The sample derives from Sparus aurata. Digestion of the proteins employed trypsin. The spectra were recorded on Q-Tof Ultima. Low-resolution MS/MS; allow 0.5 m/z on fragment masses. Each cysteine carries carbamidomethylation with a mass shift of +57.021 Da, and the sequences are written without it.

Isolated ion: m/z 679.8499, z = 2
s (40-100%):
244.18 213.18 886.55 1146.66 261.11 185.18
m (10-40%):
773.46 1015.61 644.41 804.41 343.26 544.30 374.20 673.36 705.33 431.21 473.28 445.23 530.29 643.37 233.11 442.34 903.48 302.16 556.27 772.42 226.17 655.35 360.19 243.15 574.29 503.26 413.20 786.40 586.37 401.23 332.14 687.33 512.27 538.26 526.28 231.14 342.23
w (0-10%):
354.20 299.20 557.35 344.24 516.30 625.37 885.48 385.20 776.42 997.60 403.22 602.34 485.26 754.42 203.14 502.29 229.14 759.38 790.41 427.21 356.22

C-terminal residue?
Lysine, written K.

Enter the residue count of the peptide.
12 residues long.

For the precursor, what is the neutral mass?
Evaluating 2 × (m/z − 1.00728) gives 1357.685 Da.

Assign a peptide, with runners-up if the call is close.
IVMELESDVVPK (prob. 99%)

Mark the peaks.
244.18 is y(2); 213.18 is b(2); 886.55 is y(8); 1146.66 is y(10); 185.18 is a(2); 773.46 is y(7); 1015.61 is y(9); 644.41 is y(6); 343.26 is y(3); 473.28 is b(4); 445.23 is a(4); 442.34 is y(4); 226.17 is y(2)-H2O; 586.37 is b(5); 557.35 is y(5); 344.24 is b(3); 997.60 is y(9)-H2O